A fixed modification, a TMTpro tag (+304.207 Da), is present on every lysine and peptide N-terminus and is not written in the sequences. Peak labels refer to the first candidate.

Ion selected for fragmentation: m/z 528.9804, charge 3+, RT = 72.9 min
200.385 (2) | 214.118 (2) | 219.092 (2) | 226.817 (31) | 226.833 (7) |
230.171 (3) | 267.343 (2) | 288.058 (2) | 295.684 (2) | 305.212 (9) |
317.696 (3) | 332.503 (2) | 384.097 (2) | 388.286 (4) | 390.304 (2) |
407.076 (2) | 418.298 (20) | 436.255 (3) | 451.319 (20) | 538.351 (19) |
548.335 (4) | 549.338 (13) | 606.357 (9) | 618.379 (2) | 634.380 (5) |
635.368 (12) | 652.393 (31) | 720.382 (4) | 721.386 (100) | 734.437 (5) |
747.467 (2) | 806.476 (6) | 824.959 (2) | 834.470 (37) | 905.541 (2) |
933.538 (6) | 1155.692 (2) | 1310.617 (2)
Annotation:
y1 +K: 451.319
y2 +S: 538.351
y3 +N: 652.393
b1 +L: 418.298
b2 +M: 549.338
b3 +G: 606.357
b4 +D: 721.386
b5 +L: 834.470
b6 +V: 933.538
y3-H2O: 634.380
y3-NH3: 635.368
y3-H2O 2+: 317.696
y4-NH3: 734.437
a1: 390.304
a5: 806.476
a6: 905.541
int. VN: 214.118
cleaved tag: 305.212
Candidate: LMGDLVNSK (99%)
Elemental formula: C57[13C]14H123N13[15N]4O20S | Calculated mass: 1583.9202 Da | Share of listed intensity explained: 79% | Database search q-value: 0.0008 | Observed mass: 1583.919 Da | Residues whose order the peaks leave open: none

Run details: Protease: trypsin. Analysis was carried out on Orbitrap Fusion Lumos.